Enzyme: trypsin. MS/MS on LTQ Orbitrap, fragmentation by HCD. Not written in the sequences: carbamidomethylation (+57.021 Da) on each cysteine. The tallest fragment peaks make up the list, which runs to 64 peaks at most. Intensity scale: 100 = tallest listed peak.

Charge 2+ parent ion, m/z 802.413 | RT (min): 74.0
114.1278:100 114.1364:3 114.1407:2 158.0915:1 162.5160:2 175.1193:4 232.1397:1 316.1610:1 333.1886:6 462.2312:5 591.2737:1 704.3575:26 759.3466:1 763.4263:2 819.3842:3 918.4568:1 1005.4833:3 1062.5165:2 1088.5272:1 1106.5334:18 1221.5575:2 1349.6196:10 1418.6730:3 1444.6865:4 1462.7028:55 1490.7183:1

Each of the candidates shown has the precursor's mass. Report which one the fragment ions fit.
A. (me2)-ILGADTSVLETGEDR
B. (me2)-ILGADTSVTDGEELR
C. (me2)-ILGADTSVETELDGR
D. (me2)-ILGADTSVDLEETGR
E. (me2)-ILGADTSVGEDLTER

(me2)-ILGADTSVDLEETGR, choice D.

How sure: probable, 90%
Peak identities: 114.1278 is a1, 1462.7028 is y14, 704.3575 is y6, 1106.5334 is y10, 1349.6196 is y13, 333.1886 is y3, 462.2312 is y4, 1444.6865 is y14-H2O, 175.1193 is y1, 1005.4833 is y9, 819.3842 is y7, 1221.5575 is y11, 591.2737 is y5, 232.1397 is y2, 316.1610 is y3-NH3, 1088.5272 is y10-H2O, 158.0915 is y1-NH3, 918.4568 is y8